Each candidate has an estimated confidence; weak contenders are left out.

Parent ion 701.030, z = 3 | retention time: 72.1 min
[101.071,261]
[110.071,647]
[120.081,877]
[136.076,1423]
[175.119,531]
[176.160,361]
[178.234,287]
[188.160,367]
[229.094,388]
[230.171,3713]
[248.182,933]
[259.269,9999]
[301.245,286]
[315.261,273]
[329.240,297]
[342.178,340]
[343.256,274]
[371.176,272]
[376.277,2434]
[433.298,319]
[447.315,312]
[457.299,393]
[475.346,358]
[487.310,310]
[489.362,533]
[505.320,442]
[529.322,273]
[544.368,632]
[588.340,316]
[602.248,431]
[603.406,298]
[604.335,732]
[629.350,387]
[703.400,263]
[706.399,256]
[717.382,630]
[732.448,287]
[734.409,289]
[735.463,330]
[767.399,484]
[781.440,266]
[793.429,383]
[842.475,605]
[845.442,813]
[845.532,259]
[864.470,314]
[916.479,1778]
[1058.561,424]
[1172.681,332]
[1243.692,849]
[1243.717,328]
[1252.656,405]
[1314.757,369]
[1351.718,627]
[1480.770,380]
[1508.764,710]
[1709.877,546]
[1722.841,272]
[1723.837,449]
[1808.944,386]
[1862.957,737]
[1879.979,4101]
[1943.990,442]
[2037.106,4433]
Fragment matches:
y1 175.119
y7 842.475
y9 1058.561
b2 457.299
b3 604.335
b4 767.399
b4-CH4SO 703.400
imm Q 101.071
imm Y 136.076
cleaved tag 230.171
Best candidate: [TMT6plex]-NLM[Oxidation]YYIDTPTQEIVR
Confidence: 90%
Mods: a TMT 6/10/11-plex tag on the N-terminus and oxidation on M3
Chemical formula: C91[13C]4H150N21[15N]O29S
Theoretical neutral mass: 2100.0764 Da
Share of listed intensity explained: 17%
Backbone bonds with an ion: 6 of 14
From protein: Putative sugar lactone lactonase YvrE (yvrE, O34940)
Protein positions: 155-169
Organism: Bacillus subtilis

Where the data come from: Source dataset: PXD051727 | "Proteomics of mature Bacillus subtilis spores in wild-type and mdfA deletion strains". Sample organism: Bacillus subtilis PY79. Experimental condition: strain: PY79; material: mature spores; extract: high pH reversed-phase peptide fraction; fraction: 4. Proteolysis: trypsin. The peptides were measured on Orbitrap Fusion.